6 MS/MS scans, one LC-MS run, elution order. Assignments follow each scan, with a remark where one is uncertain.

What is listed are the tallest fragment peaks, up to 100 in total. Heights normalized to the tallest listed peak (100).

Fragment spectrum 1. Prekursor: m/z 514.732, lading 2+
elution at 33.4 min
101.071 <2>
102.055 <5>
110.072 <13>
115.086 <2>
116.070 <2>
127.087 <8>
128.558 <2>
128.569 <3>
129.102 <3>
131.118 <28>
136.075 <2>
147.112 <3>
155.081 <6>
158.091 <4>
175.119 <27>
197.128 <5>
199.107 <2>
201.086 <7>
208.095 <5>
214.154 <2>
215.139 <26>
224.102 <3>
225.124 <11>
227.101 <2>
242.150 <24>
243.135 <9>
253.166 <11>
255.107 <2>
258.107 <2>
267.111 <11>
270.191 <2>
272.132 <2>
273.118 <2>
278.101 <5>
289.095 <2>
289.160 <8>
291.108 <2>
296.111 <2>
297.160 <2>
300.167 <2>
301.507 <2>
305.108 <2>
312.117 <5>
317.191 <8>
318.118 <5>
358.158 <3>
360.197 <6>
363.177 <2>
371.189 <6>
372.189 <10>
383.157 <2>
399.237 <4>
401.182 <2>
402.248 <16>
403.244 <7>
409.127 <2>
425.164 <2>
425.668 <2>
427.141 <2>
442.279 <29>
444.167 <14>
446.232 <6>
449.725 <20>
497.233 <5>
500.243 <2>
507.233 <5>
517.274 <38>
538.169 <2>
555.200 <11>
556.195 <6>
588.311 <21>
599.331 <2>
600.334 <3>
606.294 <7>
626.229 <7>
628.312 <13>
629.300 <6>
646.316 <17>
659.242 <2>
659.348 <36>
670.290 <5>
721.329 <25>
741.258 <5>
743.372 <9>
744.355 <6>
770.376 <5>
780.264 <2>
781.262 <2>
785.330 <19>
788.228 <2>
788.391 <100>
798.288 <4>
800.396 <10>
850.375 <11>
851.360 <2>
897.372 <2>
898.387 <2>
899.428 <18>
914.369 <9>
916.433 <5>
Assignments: 102.055 E immonium; 136.075 Y immonium; 158.091 y1-NH3; 175.119 y1; 215.139 a2; 225.124 b2-H2O; 243.135 b2; 272.132 y2-NH3; 289.160 y2; 358.158 b3; 360.197 y3; 507.233 y4; 606.294 y5-CH4SO; 670.290 y5; 721.329 y6-CH4SO; 785.330 y6; 914.369 y7
Suggested sequence: LEDYM[Oxidation]ANR picked at isotope +1
Confidence in the match: almost certain

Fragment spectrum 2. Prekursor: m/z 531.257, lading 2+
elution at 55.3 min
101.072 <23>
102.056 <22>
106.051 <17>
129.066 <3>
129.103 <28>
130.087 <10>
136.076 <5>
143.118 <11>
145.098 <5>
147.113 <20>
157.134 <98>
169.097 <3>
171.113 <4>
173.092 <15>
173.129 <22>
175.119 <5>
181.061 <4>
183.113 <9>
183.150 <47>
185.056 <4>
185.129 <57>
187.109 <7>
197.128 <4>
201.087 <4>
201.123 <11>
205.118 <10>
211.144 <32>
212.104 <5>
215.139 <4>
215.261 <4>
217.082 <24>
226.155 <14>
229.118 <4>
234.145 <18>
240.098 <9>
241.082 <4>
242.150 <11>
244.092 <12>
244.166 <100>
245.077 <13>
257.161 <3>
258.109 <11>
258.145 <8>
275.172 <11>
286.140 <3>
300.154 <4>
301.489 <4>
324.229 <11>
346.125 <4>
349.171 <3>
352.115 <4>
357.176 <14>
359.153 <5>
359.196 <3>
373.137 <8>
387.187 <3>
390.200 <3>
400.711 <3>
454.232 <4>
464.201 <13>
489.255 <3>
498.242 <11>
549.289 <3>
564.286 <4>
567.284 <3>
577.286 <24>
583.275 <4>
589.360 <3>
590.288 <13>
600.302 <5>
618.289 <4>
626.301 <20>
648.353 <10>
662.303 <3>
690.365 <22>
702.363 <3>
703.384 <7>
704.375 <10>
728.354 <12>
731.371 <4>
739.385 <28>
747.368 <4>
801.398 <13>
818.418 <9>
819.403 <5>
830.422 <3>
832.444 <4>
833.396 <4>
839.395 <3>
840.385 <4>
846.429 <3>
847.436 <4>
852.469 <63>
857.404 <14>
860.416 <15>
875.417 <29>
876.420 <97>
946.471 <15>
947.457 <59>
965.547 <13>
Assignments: 101.072 Q immonium; 102.056 E immonium; 106.051 y1; 145.098 a2; 173.092 b2; 187.109 y2-H2O; 205.118 y2; 212.104 b3-H2O; 359.153 b4; 454.232 b5-H2O; 583.275 b6-NH3; 590.288 y5; 600.302 b6; 728.354 b7; 839.395 b8-H2O; 840.385 b8-NH3; 857.404 b8
Suggested sequence: ATGELQQEVS
Confidence in the match: highly likely

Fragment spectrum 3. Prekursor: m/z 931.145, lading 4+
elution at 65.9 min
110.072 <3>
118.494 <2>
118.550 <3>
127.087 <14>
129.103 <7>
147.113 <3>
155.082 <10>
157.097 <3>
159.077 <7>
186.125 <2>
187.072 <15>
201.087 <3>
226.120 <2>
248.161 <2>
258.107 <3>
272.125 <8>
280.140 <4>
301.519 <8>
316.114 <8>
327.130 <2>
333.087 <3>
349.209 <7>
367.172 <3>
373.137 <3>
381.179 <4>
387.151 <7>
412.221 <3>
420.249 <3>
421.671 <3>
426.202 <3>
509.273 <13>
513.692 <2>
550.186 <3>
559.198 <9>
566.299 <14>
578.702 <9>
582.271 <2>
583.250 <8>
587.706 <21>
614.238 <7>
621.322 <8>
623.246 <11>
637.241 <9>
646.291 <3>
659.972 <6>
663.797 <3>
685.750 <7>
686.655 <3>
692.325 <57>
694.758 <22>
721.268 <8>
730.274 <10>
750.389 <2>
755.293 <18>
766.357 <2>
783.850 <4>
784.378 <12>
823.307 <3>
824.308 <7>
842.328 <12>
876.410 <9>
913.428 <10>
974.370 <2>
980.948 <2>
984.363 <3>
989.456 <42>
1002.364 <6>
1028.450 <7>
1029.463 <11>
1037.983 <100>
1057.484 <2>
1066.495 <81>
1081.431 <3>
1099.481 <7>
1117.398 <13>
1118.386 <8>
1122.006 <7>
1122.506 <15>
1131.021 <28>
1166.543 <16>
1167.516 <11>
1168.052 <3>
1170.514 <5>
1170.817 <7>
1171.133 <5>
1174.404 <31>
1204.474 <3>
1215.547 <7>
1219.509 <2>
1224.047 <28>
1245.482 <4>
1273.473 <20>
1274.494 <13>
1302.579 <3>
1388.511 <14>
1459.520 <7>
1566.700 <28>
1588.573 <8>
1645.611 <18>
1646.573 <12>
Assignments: 110.072 H immonium; 127.087 int. GP-CO; 129.103 y1-H2O; 147.113 y1; 155.082 int. GP; 157.097 int. GV; 159.077 int. EG-CO; 186.125 int. GK; 187.072 int. EG; 201.087 int. AE; 248.161 y2; 258.107 int. AEG; 272.125 int. DGV; 280.140 b3; 316.114 int. DAE; 333.087 int. C[Carbamidomethyl]DG; 349.209 y3; 367.172 b4; 373.137 int. DAEG; 381.179 int. EGPP; 387.151 int. DGVD; 412.221 int. PEGK; 420.249 y4; 421.671 b9^2; 509.273 int. PPEGK; 550.186 b11-H2O^2; 559.198 b11^2; 578.702 b12-H2O^2; 583.250 b6; 587.706 b12^2; 621.322 y6; 637.241 b13^2; 659.972 y19^3; 685.750 b14-H2O^2; 692.325 y20^3; 694.758 b14^2; 721.268 b15-H2O^2; 730.274 b15^2; 755.293 b8; 783.850 y15^2; 784.378 y7; 823.307 b17^2; 824.308 b9-H2O; 842.328 b9; 876.410 y17^2; 913.428 y8; 974.370 a10; 980.948 y19-NH3^2; 984.363 b10-H2O; 989.456 y19^2; 1002.364 b10; 1028.450 y9; 1029.463 y20-NH3^2; 1037.983 y20^2; 1057.484 y21-H2O^2; 1066.495 y21^2; 1099.481 y10; 1117.398 b11; 1122.006 y22-H2O^2; 1122.506 y22-NH3^2; 1131.021 y22^2; 1166.543 y23^2; 1174.404 b12; 1215.547 y24-NH3^2; 1224.047 y24^2; 1245.482 a13; 1273.473 b13; 1388.511 b14; 1459.520 b15; 1566.700 y15; 1588.573 b16; 1645.611 b17
Suggested sequence: AAHSSEGDSC[Carbamidomethyl]DGVDAEGPPEGKPSGPEADEYSNATTK picked at isotope +2
Confidence in the match: almost certain

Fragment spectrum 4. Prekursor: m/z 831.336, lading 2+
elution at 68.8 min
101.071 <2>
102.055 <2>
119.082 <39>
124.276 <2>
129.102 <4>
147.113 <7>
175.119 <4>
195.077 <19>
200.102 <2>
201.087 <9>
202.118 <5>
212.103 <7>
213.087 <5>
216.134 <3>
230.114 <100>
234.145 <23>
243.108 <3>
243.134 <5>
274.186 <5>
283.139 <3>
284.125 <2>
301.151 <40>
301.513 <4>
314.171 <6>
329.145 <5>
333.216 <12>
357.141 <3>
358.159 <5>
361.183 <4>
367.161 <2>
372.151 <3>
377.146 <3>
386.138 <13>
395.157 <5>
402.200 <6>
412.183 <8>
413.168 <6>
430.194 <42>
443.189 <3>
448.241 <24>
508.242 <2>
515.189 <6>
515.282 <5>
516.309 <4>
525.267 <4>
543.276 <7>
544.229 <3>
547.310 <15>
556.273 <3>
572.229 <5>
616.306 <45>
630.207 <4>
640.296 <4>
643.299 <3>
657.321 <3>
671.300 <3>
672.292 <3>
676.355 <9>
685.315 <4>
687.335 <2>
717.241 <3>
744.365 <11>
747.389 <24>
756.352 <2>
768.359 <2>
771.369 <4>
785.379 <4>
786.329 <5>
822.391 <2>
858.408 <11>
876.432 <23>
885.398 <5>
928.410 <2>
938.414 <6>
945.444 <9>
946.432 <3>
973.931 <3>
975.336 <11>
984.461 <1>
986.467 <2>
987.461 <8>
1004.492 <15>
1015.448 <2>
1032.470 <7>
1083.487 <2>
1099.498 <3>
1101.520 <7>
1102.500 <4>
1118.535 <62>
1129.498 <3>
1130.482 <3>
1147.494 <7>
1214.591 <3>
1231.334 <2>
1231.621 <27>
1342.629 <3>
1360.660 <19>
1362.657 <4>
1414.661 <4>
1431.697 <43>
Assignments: 102.055 E immonium; 175.119 y1; 361.183 y3; 386.138 b3; 616.306 y6; 630.207 b5; 687.335 y7; 717.241 b6; 744.365 y8; 858.408 y9; 928.410 y10-NH3; 945.444 y10; 975.336 b9; 1015.448 y11-NH3; 1032.470 y11; 1147.494 y12
Suggested sequence: C[Pyro-carbamidomethyl]ELEDSSNGAPSAGER
Confidence in the match: more likely than not

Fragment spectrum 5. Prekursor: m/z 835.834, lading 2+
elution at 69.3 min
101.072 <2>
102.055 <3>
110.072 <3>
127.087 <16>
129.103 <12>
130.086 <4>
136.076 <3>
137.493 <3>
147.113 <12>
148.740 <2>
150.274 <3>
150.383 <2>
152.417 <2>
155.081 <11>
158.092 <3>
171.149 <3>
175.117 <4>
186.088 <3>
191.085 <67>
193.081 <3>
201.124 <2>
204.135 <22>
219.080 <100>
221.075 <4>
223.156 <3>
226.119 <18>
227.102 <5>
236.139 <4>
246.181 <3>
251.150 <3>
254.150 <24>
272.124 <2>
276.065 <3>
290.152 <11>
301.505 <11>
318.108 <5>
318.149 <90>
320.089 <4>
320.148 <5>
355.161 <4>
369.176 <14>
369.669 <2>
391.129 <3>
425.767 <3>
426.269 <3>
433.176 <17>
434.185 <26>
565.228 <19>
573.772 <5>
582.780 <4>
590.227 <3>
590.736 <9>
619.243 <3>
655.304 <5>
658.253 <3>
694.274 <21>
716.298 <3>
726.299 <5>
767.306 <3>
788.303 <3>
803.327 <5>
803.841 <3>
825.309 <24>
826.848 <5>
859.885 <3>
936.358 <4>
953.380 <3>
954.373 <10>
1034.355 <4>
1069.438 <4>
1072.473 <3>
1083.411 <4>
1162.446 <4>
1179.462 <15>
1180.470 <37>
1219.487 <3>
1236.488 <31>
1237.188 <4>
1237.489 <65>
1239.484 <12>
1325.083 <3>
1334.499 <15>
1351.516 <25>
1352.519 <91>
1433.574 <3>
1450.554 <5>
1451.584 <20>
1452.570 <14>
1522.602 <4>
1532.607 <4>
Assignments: 101.072 Q immonium; 102.055 E immonium; 129.103 y1-H2O; 130.086 y1-NH3; 147.113 y1; 155.081 b2-CH4SO; 191.085 a2; 204.135 y2; 219.080 b2; 227.102 int. PE; 254.150 b3-CH4SO; 272.124 int. VDG; 290.152 a3; 318.149 b3; 355.161 int. PEQ; 369.176 b4-CH4SO; 433.176 b4; 434.185 y4; 565.228 y5; 590.227 y10^2; 694.274 y6; 716.298 b7; 825.309 y7; 936.358 y8-NH3; 953.380 y8; 1162.446 y10-NH3; 1179.462 y10; 1180.470 y10 isotope; 1236.488 y11; 1237.489 y11 isotope; 1334.499 y12-NH3; 1351.516 y12; 1352.519 y12 isotope; 1433.574 y13-NH3
Suggested sequence: M[Oxidation]AVDGPEQMEMDDGK picked at isotope +2
Confidence in the match: highly likely
Alternatives: M[Oxidation]AVDGPEQ[Deamidated]MEMDDGK picked at isotope +1 - less likely
The extra dalton could be deamidation or an isotope peak.

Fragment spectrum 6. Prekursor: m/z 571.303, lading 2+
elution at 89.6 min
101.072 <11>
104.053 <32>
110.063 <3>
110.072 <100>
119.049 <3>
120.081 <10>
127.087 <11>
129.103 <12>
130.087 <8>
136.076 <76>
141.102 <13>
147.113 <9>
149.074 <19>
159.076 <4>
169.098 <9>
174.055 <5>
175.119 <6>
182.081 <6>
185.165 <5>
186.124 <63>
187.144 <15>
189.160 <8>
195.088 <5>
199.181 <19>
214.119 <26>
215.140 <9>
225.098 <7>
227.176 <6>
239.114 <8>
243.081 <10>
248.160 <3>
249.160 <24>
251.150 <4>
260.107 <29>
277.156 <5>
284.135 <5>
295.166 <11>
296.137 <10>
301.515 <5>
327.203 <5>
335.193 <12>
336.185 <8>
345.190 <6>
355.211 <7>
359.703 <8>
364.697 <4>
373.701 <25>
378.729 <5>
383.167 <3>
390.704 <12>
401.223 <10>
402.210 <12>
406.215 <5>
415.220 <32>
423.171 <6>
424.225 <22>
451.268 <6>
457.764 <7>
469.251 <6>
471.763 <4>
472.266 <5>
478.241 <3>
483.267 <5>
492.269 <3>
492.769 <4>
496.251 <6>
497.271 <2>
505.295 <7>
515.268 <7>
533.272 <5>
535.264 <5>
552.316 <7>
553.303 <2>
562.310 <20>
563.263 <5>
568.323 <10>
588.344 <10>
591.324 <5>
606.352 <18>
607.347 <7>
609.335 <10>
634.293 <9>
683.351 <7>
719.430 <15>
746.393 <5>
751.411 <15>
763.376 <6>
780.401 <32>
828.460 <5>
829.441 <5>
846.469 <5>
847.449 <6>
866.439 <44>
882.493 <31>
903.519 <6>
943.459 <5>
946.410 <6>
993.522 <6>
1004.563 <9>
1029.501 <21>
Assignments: 110.072 H immonium; 136.076 Y immonium; 159.076 b2; 182.081 y1; 277.156 y2-H2O; 295.166 y2; 296.137 b3; 364.697 b7-H2O^2; 373.701 b7^2; 383.167 b4; 415.220 b8-H2O^2; 424.225 b8^2; 451.268 int. HSLL; 471.763 b9-H2O^2; 472.266 b9-H2O^2 isotope; 478.241 b5-H2O; 483.267 y8-H2O^2; 492.269 y8^2; 496.251 b5; 533.272 y4; 591.324 b6-H2O; 609.335 b6; 746.393 b7; 828.460 y7-H2O; 846.469 y7; 847.449 b8
Suggested sequence: TGHSLLHTLY
Confidence in the match: almost certain

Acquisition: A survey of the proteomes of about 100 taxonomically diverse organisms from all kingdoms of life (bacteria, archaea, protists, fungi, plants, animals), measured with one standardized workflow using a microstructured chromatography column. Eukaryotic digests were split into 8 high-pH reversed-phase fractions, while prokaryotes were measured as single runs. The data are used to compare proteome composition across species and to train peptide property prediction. The digest was prepared with trypsin. Measured on Q Exactive (HCD).